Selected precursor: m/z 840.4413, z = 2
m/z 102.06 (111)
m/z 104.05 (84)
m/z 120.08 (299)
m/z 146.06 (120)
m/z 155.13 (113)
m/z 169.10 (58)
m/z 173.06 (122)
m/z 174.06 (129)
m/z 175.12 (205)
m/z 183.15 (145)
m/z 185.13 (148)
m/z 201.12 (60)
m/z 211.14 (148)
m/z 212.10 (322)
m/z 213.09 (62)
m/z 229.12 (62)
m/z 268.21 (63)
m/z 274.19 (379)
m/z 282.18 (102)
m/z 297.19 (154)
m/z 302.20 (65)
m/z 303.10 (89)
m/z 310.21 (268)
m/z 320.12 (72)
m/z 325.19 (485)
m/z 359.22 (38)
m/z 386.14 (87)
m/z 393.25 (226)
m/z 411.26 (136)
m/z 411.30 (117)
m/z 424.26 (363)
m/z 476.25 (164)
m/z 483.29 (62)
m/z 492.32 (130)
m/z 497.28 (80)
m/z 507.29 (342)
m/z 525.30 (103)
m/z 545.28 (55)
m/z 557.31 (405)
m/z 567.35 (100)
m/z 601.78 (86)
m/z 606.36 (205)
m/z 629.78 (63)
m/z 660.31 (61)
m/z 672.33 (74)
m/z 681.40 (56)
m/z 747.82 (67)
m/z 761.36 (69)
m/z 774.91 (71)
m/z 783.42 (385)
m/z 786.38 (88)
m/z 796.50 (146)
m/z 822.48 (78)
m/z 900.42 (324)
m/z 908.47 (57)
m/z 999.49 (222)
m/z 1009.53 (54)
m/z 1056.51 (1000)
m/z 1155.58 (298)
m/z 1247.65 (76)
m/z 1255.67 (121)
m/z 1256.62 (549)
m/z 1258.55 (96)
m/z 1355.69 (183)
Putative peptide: (carb)-APIVTVGVNNDPADVR
Match probability: 99%
Other possibilities: none
Modifications: carbamylation on the N-terminus | Formula: C71H118N22O25 | Mass error: +2.5 ppm | Matched intensity: 67% | Protein: Condensin complex subunit 3 (NCAPG, Q9BPX3) | Protein positions: 471-486 | Protein's organism: Homo sapiens | Residues the ladder does not order: P12-D14
Fragment assignments:
* 175.12 = y1
* 274.19 = y2
* 557.31 = y5
* 672.33 = y6
* 786.38 = y7
* 900.42 = y8
* 999.49 = y9
* 1056.51 = y10
* 1155.58 = y11
* 1256.62 = y12
* 1355.69 = y13
* 783.42 = y15++
* 212.10 = b2
* 325.19 = b3
* 424.26 = b4
* 525.30 = b5
* 681.40 = b7
* 774.91 = y15-NH3++
* 507.29 = b5-H2O
* 606.36 = b6-H2O
* 297.19 = a3
* 169.10 = internal PA
* 183.15 = internal PI-CO
* 201.12 = internal VT
* 211.14 = internal PI
* 213.09 = internal DP
* 310.21 = internal PIV
* 411.26 = internal PIVT
* 567.35 = internal PIVTVG

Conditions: Organism(s): Homo sapiens. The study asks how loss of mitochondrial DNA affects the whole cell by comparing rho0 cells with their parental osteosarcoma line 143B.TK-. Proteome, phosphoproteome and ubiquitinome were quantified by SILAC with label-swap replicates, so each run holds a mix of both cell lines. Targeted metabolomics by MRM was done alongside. Experimental condition: material: cells; strain: 143B.TK- and its rho0 derivative (mixed); method: SILAC labelling, Q Exactive; silac mix: rho0 cells versus parental 143B.TK- cells. The protease used was trypsin. The method of fragmentation was HCD.